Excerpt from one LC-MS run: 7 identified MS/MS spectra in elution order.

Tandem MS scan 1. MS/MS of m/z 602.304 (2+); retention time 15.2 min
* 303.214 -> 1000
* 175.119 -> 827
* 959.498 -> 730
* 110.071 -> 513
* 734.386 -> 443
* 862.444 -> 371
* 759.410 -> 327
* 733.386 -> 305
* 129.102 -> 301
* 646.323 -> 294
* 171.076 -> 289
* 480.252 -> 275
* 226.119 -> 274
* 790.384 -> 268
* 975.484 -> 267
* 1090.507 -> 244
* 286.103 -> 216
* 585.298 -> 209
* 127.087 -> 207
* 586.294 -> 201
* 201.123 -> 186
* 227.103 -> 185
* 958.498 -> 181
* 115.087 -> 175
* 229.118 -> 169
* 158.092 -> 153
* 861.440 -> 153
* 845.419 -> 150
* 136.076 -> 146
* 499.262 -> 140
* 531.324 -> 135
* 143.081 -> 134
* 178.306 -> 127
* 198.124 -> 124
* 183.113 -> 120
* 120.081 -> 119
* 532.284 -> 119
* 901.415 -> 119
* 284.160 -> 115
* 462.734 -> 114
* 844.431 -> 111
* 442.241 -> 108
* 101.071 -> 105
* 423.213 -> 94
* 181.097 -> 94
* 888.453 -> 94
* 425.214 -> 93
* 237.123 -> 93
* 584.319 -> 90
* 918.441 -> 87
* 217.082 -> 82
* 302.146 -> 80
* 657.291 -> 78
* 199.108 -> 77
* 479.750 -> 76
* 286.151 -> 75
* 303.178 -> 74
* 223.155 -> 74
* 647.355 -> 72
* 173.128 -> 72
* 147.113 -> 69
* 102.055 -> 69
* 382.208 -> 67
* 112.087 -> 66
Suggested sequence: LDSELNTQQR
Match confidence: very high
Modified residues: none; Cleavages seen: 8 of 9
Annotated peaks: 101.071 = immonium Q; 102.055 = immonium E; 112.087 = immonium R-NH3; 158.092 = y(1)-NH3; 175.119 = y(1); 201.123 = a(2); 229.118 = b(2); 286.151 = y(2)-NH3; 303.178 = y(2); 532.284 = y(4); 646.323 = y(5); 759.410 = y(6); 888.453 = y(7); 975.484 = y(8); 1090.507 = y(9)

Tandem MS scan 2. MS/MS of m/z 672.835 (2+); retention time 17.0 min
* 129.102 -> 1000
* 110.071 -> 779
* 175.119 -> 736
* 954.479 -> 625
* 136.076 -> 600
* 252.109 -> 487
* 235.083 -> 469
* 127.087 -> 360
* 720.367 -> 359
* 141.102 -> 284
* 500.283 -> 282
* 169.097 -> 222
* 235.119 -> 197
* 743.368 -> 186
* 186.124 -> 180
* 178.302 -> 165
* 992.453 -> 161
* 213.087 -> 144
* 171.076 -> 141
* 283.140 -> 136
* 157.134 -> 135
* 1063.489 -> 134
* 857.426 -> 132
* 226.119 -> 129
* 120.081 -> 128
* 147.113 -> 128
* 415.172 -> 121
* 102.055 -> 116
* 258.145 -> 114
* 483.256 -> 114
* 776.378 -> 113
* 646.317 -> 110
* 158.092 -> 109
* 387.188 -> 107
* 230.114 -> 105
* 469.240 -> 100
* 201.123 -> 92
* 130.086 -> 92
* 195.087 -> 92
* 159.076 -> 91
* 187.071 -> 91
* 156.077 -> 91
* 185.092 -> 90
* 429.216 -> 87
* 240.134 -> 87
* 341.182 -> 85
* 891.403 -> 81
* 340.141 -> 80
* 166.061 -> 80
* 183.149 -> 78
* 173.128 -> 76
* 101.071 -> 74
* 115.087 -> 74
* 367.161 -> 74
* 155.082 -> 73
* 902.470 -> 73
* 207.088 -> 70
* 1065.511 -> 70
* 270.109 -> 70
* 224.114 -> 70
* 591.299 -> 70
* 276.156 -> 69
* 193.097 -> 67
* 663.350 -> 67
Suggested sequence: ALPATDANSVEEK
Match confidence: high
Modified residues: none; Cleavages seen: 7 of 12; Organism: Scylla paramamosain
Annotated peaks: 102.055 = immonium E; 129.102 = y(1)-H2O; 130.086 = y(1)-NH3; 147.113 = y(1); 157.134 = a(2); 258.145 = y(2)-H2O; 276.156 = y(2); 387.188 = y(3)-H2O; 591.299 = y(5); 776.378 = y(7); 891.403 = y(8); 992.453 = y(9); 1063.489 = y(10)

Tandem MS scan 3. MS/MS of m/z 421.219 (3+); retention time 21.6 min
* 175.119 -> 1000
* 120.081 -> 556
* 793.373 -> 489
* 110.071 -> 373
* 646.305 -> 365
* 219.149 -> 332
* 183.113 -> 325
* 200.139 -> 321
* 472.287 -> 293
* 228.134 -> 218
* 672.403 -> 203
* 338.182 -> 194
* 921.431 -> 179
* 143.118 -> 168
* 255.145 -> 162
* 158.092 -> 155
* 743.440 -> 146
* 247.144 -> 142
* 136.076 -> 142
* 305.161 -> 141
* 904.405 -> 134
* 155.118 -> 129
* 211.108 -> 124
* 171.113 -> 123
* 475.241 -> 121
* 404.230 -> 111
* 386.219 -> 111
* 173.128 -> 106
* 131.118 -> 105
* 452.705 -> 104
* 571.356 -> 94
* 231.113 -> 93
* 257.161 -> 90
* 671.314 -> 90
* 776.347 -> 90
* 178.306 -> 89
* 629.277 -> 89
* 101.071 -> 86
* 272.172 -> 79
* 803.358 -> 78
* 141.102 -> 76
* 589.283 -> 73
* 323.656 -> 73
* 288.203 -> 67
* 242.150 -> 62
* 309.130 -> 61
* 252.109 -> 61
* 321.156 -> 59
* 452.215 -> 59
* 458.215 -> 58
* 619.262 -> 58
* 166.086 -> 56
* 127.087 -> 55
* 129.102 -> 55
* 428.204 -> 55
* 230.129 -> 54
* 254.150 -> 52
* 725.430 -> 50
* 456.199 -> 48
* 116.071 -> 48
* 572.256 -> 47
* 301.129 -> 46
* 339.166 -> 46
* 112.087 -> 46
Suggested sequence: INLQFGNHYR
Match confidence: very high
Modified residues: none; Cleavages seen: 8 of 9; Organism: Scylla paramamosain
Annotated peaks: 101.071 = immonium Q; 110.071 = immonium H; 112.087 = immonium R-NH3; 120.081 = immonium F; 136.076 = immonium Y; 158.092 = y(1)-NH3; 175.119 = y(1); 200.139 = a(2); 211.108 = b(2)-NH3; 228.134 = b(2); 242.150 = LQ internal; 252.109 = NH internal; 301.129 = HY internal; 309.130 = GNH internal; 321.156 = y(2)-NH3; 323.656 = y(5)^2+; 338.182 = y(2); 452.705 = y(7)-NH3^2+; 456.199 = FGNH internal; 458.215 = y(3)-NH3; 475.241 = y(3); 572.256 = y(4)-NH3; 589.283 = y(4); 629.277 = y(5)-NH3; 646.305 = y(5); 776.347 = y(6)-NH3; 793.373 = y(6); 904.405 = y(7)-NH3; 921.431 = y(7)

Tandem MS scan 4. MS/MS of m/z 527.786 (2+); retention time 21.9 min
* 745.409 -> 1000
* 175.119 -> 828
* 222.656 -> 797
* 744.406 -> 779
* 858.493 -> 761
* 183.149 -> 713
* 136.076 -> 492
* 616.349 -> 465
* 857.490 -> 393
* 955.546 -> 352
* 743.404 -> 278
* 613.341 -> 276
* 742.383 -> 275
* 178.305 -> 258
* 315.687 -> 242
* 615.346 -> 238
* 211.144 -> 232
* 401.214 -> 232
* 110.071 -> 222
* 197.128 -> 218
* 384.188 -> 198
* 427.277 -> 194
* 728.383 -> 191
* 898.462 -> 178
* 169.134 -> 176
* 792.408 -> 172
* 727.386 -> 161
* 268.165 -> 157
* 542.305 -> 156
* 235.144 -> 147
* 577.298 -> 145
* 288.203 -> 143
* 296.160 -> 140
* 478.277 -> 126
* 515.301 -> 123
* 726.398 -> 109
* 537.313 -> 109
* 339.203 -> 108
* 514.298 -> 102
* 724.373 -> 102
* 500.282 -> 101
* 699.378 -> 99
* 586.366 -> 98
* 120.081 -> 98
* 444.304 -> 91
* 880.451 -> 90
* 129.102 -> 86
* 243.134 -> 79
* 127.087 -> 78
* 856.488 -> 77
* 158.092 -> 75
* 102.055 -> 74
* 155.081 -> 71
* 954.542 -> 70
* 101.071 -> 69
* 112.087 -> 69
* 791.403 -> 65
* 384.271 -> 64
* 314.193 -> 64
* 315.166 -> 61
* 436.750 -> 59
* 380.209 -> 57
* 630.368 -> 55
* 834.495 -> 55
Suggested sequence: (-17.03)-QAIEADIRR
Match confidence: very high
Modified residues: cyclisation to pyroglutamate on the N-terminus; Cleavages seen: 5 of 8; Organism: Scylla paramamosain
Annotated peaks: 101.071 = immonium Q; 102.055 = immonium E; 112.087 = immonium R-NH3; 155.081 = a(2); 158.092 = y(1)-NH3; 175.119 = y(1); 268.165 = a(3); 296.160 = b(3); 314.193 = y(2)-NH3; 315.687 = y(5)^2+; 380.209 = y(6)^2+; 427.277 = y(3)-NH3; 436.750 = y(7)^2+; 444.304 = y(3); 542.305 = y(4)-NH3; 613.341 = y(5)-NH3; 630.368 = y(5); 742.383 = y(6)-NH3; 880.451 = b(8)
Apparently also in the isolation window: VPIQTLPER, charge 2, m/z 526.81; its peaks: 197.128 = b(2); 401.214 = y(3); 514.298 = y(4); 615.346 = y(5); 743.404 = y(6); 856.488 = y(7)

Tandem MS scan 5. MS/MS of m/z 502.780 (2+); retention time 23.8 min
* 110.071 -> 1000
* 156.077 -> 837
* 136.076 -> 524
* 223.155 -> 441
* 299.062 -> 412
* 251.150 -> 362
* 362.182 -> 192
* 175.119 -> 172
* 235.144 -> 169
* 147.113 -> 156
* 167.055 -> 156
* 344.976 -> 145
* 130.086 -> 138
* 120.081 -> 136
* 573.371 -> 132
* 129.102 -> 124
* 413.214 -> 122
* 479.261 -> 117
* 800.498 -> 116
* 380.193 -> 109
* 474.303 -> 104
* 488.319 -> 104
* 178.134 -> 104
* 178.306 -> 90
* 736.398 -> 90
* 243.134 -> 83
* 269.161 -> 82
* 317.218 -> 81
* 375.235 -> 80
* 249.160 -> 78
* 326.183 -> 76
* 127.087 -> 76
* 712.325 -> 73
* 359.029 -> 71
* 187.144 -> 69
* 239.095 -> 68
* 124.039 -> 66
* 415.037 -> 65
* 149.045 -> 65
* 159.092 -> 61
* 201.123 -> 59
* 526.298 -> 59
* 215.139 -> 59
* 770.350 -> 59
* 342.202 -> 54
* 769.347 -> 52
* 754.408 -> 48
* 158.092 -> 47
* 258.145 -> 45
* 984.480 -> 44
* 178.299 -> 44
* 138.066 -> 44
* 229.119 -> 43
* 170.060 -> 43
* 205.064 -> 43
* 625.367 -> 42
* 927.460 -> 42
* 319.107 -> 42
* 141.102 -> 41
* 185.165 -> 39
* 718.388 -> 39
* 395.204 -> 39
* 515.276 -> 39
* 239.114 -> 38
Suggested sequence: GM(+15.99)NLVLVSR
Match confidence: high
Modified residues: oxidation on M2; Cleavages seen: 5 of 8
Annotated peaks: 158.092 = y(1)-NH3; 175.119 = y(1); 205.064 = b(2); 319.107 = b(3); 474.303 = y(4); 573.371 = y(5); 800.498 = y(7)

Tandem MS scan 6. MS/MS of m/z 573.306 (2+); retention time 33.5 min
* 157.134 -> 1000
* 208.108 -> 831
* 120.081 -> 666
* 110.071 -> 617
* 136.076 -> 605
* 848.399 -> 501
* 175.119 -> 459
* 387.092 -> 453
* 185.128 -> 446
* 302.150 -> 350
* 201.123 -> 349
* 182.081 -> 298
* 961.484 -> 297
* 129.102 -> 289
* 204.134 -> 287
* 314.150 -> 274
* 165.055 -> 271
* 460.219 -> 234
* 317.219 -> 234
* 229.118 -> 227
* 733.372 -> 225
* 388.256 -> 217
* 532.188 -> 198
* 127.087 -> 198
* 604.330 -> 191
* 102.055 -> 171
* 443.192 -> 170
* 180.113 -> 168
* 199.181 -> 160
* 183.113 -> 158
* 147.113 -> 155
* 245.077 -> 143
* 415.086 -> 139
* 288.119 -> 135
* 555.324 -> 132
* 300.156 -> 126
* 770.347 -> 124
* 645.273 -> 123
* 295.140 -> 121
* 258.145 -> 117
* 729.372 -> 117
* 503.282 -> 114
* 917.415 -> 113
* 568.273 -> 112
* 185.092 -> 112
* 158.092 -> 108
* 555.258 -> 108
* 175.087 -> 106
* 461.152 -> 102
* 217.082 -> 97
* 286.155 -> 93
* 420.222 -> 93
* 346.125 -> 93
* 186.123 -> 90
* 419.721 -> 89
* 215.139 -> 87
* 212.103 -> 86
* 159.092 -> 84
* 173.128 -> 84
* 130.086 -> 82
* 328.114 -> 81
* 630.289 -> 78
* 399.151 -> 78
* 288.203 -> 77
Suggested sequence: ALLDETDALGK
Match confidence: very high
Modified residues: none; Cleavages seen: 9 of 10; Organism: Scylla paramamosain
Annotated peaks: 102.055 = immonium E; 129.102 = y(1)-H2O; 130.086 = y(1)-NH3; 147.113 = y(1); 157.134 = a(2); 185.128 = b(2); 186.123 = y(2)-H2O; 204.134 = y(2); 288.119 = TDA internal; 300.156 = DAL internal; 317.219 = y(3); 328.114 = DET-H2O internal; 346.125 = DET internal; 388.256 = y(4); 461.152 = DETD internal; 503.282 = y(5); 604.330 = y(6); 733.372 = y(7); 848.399 = y(8); 961.484 = y(9)

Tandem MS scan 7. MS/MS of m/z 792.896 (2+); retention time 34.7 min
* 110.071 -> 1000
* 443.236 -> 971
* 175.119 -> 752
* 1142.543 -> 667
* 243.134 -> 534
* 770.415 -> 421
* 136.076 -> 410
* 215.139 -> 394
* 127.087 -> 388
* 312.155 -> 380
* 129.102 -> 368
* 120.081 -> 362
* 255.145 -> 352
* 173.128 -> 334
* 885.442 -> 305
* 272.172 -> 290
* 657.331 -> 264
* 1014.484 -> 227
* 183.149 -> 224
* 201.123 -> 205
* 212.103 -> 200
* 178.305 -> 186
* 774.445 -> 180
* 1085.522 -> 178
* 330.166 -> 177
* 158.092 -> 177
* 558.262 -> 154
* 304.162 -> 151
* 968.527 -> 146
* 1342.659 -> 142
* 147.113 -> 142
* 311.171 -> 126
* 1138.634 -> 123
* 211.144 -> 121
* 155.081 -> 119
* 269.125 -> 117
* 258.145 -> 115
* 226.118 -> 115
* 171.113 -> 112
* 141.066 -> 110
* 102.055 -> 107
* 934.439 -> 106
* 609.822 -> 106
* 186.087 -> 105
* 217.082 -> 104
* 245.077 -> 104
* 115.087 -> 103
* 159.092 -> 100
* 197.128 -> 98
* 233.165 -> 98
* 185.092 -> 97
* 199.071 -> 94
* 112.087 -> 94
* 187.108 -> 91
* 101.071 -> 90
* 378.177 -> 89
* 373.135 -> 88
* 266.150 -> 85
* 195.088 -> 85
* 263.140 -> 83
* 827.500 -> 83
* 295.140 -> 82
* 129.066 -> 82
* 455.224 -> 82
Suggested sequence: LESIGAEDIVDGNPR
Match confidence: very high
Modified residues: none; Cleavages seen: 11 of 14; Organism: Scylla paramamosain
Annotated peaks: 101.071 = GA-CO internal; 102.055 = immonium E; 112.087 = immonium R-NH3; 129.066 = GA internal; 158.092 = y(1)-NH3; 171.113 = IG internal; 173.128 = SI-CO internal; 175.119 = y(1); 199.071 = ES-H2O internal; 201.123 = SI internal; 212.103 = NP internal; 215.139 = a(2); 217.082 = ES internal; 243.134 = b(2); 245.077 = ED internal; 255.145 = y(2)-NH3; 258.145 = SIG internal; 269.125 = GNP internal; 272.172 = y(2); 312.155 = b(3)-H2O; 330.166 = b(3); 373.135 = GAED internal; 443.236 = y(4); 558.262 = y(5); 657.331 = y(6); 770.415 = y(7); 885.442 = y(8); 1014.484 = y(9); 1085.522 = y(10); 1342.659 = y(13)

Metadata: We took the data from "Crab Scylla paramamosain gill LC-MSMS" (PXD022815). The analysed material came from Scylla paramamosain. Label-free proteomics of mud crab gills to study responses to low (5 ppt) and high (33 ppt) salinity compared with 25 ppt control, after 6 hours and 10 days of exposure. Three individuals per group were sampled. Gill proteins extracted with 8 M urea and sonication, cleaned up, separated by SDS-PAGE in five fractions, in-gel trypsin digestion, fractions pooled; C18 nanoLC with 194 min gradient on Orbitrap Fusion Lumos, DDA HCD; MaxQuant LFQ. The digesting enzyme was trypsin. MS instrument: Orbitrap Fusion Lumos | fragmentation: HCD.